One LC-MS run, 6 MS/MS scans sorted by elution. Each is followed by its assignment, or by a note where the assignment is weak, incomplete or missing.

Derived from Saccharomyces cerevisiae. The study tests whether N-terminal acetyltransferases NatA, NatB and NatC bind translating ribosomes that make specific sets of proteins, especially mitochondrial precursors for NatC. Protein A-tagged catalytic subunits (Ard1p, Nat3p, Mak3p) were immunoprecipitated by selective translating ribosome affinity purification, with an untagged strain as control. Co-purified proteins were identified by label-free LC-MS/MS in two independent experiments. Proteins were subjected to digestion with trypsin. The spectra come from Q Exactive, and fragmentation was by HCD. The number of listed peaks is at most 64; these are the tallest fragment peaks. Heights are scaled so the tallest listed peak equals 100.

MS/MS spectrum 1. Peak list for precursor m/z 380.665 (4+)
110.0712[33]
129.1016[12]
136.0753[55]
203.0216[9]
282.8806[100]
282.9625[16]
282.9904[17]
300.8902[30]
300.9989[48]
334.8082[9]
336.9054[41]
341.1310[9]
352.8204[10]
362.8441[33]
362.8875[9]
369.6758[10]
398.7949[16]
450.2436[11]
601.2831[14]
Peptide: NPDEYYHAMHSR
Chance of being right: 0.60
Peaks accounted for: y5 = 601.2831, y6++ +H = 369.6758, immonium H = 110.0712, immonium Y = 136.0753

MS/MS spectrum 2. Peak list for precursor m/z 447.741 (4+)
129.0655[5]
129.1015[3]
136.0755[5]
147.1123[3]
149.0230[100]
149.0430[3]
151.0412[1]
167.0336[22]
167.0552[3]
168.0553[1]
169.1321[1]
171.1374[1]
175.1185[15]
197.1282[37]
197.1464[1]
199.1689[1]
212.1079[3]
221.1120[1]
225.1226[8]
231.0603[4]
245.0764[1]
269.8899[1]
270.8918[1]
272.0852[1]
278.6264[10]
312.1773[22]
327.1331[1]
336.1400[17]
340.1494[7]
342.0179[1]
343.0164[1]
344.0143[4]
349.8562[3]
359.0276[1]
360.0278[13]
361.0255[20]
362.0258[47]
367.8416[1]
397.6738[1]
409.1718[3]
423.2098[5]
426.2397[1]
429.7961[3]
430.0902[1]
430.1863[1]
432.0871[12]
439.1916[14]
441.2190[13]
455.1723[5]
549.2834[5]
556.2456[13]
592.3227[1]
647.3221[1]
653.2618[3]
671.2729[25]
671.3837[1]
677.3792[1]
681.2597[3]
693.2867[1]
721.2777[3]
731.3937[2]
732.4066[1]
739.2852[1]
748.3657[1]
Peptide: KKVESNIEDPVDSSIK
Chance of being right: 0.60
Peaks accounted for: y1 +K = 147.1123, y5 = 549.2834, b2++ +KK = 129.1015

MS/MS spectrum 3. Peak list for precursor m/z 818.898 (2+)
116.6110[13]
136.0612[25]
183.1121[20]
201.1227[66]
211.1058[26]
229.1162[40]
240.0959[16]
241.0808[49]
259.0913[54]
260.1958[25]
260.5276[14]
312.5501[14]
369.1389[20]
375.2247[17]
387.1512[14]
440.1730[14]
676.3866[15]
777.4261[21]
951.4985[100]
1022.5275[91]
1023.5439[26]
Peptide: EVEEQASSTTSLDLK
Chance of being right: 0.99
Peaks accounted for: y2 +LK = 260.1958, y3 +D = 375.2247, y6 +TSL = 676.3866, y7 +T = 777.4261, y9 +SS = 951.4985, y10 +A = 1022.5275, b2 +EV = 229.1162, b2-H2O = 211.1058, a2 = 201.1227, int. EE-H2O = 241.0808, int. EE = 259.0913, int. EEQ-H2O = 369.1389, int. EEQ = 387.1512

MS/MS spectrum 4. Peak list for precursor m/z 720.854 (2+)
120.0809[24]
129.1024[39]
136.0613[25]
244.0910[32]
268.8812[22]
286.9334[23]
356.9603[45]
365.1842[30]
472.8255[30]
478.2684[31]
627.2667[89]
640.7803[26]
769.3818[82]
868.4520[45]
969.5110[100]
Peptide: LDNETVYQIMSK
Chance of being right: 0.90
Peaks accounted for: y3 +MSK = 365.1842, y4 +I = 478.2684, y6 +YQ = 769.3818, y7 +V = 868.4520, y8 +T = 969.5110, y1-H2O = 129.1024, int. NE = 244.0910

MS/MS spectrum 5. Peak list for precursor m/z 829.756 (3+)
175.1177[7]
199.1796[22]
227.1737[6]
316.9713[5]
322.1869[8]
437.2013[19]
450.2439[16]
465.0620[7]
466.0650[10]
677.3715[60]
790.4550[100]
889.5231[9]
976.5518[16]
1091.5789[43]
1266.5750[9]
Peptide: LLGGSTFNSGFDSLDSVLNLQFR
Chance of being right: 0.90
Peaks accounted for: y1 +R = 175.1177, y2 +F = 322.1869, y3 +Q = 450.2439, y5 +NL = 677.3715, y6 +L = 790.4550, y7 +V = 889.5231, y8 +S = 976.5518, y9 +D = 1091.5789, b2 +LL = 227.1737, a2 = 199.1796

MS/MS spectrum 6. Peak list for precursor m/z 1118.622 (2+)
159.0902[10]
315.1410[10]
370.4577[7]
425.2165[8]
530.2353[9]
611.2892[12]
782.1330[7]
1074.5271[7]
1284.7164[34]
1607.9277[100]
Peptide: WQNTVPLLPIETDILSQLR
Chance of being right: 0.60
Peaks accounted for: y11 = 1284.7164, y14 +PLL = 1607.9277, b2 +WQ = 315.1410, b4 +NT = 530.2353, b5-H2O = 611.2892, immonium W = 159.0902